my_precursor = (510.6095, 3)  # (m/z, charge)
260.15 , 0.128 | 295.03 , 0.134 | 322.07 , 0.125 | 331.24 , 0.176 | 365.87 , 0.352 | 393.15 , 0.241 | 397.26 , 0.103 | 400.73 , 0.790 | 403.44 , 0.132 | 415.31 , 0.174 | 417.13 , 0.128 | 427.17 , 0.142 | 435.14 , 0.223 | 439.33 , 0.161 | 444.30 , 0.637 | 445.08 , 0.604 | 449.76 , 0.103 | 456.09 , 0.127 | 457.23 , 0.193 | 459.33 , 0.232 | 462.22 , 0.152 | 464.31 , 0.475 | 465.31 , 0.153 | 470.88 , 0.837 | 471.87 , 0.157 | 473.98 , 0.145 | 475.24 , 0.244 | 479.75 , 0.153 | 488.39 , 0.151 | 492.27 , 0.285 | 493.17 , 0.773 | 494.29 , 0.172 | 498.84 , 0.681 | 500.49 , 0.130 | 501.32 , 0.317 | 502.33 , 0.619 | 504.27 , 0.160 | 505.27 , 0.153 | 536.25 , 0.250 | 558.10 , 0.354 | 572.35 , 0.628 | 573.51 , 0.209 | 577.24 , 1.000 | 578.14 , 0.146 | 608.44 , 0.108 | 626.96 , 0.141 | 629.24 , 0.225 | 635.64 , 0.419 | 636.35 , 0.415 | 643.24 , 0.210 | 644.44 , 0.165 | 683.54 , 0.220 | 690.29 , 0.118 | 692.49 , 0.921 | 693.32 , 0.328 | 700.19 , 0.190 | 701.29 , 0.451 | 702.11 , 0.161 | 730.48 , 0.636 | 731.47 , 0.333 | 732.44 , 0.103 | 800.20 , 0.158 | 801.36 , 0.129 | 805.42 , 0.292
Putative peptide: QSDIDAAVSALQALK (0.99)
Chemical formula: C65H112N18O24
Calculated mass: 1528.8097 Da
Explained intensity: 40%
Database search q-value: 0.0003
From protein: glycine--tRNA ligase (KP509_20G009400, A0A8T2SFW8)
Organism: Ceratopteris richardii
Order taken from the database: Q1-A7, Q12-A13
Marked peaks: b_14++ 692.49; b_10-H2O++ 470.88; b_8++ 400.73; b_4 or b_9++ 444.30; y_7 730.48; y_5 572.35; b_7 or y_14++ 701.29; b_13++ 635.64; y_7++ 365.87; y_7 13C 731.47; b_11++ 536.25; y_4 459.33; y_6 643.24; y_5 13C 573.51; y_3 or b_3 331.24; y_8++ 415.31; b_10++ 479.75; b_4-NH3 427.17; y_2 260.15

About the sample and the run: Sample source (organism): Ceratopteris richardii. Recorded for this sample: run type: fraction series; material: frond extract; extract: native extract, size exclusion chromatography. Protein cleavage by trypsin. Note that the instrument was Orbitrap Fusion. Expect fragment mass errors of up to 0.5 m/z.